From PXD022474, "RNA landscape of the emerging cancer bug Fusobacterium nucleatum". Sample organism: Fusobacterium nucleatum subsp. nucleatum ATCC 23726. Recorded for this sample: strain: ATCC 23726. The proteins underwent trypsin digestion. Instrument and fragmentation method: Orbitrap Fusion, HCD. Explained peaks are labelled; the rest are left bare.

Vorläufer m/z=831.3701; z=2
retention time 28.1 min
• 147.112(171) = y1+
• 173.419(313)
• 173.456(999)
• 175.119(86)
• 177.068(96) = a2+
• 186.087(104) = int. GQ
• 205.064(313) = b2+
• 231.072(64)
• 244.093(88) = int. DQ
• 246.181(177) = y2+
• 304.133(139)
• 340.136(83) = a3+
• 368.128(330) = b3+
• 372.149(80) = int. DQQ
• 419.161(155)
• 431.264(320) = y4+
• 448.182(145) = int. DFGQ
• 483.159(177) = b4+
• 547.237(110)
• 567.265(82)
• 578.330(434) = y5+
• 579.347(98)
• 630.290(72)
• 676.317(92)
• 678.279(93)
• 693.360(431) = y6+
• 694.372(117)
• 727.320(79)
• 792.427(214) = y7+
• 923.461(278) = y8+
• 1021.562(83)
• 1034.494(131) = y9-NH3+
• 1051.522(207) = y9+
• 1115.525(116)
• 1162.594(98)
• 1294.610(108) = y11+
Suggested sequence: M[Oxidation]GYDQQMVDFGQVK [almost certain]
Chemical formula: C71H108N18O24S2
Bonds covered: 11 of 13
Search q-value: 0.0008
Source protein: 2-hydroxyglutaryl-CoA dehydratase D-component (hgdB, D5RC19)
Taxon: Fusobacterium nucleatum
Measured neutral mass: 1660.726 Da
Order taken from the database: M1-G2, G11-Q12